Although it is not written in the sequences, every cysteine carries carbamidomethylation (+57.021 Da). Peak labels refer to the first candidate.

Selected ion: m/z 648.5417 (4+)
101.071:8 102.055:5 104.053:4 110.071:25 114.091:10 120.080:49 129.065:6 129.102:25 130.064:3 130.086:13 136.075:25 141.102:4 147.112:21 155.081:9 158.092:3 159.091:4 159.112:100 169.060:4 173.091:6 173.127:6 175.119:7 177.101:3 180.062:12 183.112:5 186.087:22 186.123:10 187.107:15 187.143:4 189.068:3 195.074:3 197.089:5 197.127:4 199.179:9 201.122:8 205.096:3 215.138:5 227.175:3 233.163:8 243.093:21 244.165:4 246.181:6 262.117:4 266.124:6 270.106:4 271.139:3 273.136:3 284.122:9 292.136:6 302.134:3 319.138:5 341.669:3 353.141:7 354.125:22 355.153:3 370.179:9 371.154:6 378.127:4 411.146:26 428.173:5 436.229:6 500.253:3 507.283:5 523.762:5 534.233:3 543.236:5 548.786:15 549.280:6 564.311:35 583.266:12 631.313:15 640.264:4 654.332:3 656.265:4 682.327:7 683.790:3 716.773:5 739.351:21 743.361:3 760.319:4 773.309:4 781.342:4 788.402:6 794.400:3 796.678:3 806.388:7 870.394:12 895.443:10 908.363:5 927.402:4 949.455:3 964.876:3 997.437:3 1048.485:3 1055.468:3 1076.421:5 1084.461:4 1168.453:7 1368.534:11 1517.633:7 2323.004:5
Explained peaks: 147.112 [y1] | 246.181 [y2] | 507.283 [y4] | 564.311 [y5] | 949.455 [y9] | 523.762 [y10++] | 187.107 [b2] | 716.773 [b12++] | 773.309 [b13++] | 964.876 [b17++] | 129.102 [y1-H2O] | 130.086 [y1-NH3] | 1368.534 [b12-CH4SO] | 159.112 [a2] | 270.106 [int. PGD] | 271.139 [int. NVG] | 319.138 [int. GFN] | 101.071 [immonium Q] | 102.055 [immonium E] | 104.053 [immonium M] | 110.071 [immonium H] | 120.080 [immonium F]
Candidate: SVEM(ox)HHETLEQGLPGDNVGFNVK and a calcium ion in place of two protons (+37.947 Da), position not fixed by the fragments - 0.35; alternatively another sequence or form - 0.65
Neutral mass: 2590.138 Da

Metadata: Peptides were produced with trypsin as the protease. Mass spectrometer: Q Exactive. The software merged each recognised isotope cluster into one peak at charge 1.